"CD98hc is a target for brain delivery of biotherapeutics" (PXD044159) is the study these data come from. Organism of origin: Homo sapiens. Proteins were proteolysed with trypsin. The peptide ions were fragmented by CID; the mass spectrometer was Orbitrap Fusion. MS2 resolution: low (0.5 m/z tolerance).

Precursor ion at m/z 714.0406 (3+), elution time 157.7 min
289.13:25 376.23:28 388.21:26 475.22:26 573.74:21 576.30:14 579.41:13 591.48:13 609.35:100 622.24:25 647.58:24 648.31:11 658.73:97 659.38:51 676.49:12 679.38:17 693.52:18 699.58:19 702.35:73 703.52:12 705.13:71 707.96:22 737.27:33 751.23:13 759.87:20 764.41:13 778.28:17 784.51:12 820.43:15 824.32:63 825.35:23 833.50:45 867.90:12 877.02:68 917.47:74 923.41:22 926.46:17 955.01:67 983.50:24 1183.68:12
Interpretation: (+229.16)-VLQSYYYAVSDFSVGGR
Confidence: very likely
Chemical formula: C96[13C]4H147N22[15N]O29
Monoisotopic mass: 2139.0840 Da
Precursor error: +7.5 ppm
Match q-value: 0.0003
Source protein: Laminin subunit gamma-3 (LAMC3, Q9Y6N6)
Location: 254-270
Assigned peaks:
609.35,b8++
658.73,b9++
917.47,b14-H2O++
702.35,b10++
877.02,b13++
955.01,b15++
824.32,y8+
833.50,b12++
737.27,y7+
475.22,y5+
388.21,y4+
622.24,y6+
289.13,y3+
983.50,b6+
825.35,y8+ isotope
923.41,y9+
707.96,parent-H2O+++
573.74,b7++
759.87,b11++
693.52,b10-H2O++
926.46,b14++
820.43,b5+
579.41,y11++
867.90,b13-H2O++